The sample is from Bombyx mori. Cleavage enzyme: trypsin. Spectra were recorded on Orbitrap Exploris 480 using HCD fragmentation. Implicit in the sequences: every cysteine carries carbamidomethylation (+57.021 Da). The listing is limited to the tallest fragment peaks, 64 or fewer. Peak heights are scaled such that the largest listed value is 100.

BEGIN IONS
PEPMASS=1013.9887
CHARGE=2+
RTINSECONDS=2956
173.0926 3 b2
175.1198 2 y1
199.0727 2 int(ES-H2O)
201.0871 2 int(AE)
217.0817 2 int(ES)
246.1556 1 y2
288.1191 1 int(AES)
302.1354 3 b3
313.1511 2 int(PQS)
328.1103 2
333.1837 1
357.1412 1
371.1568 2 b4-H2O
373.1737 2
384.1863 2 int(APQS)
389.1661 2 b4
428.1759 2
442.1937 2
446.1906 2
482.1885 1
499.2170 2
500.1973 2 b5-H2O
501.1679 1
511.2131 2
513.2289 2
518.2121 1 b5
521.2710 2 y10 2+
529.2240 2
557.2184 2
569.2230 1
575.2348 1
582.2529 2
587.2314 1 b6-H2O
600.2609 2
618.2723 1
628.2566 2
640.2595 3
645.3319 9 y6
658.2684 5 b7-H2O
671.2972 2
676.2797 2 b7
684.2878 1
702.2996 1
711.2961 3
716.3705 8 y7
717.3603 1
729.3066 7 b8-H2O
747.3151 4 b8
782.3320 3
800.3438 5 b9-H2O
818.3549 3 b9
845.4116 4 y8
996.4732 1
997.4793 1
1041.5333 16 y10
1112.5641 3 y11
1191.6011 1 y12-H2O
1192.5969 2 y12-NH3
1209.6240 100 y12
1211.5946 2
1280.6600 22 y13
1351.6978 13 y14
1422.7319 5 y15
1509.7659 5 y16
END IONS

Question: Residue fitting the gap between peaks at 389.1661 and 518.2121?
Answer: The distance between the peaks is 129.0460, which fits the residue mass of glutamate (E), 129.0426.

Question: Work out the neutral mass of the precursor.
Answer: The calculation (m/z − 1.00728) × 2 returns 2025.963 Da.

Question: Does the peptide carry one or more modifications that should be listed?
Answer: None.

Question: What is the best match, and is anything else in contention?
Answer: TAESESAAAPAPVEAPQSSAR, 99%

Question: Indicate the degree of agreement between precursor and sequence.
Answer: The deviation from the calculated m/z of 1013.9874 is +1.2 ppm.

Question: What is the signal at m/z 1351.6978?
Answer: The ion y14 gives the peak at m/z 1351.6978; it corresponds to the last 14 residues (AAPAPVEAPQSSAR), charge 1+.

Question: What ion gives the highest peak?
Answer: That's y12 at m/z 1209.6240, in other words the last 12 residues (PAPVEAPQSSAR), charge 1+.

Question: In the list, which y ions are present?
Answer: y1, y2, y6, y7, y8, y10, y11, y12, y13, y14, y15 and y16.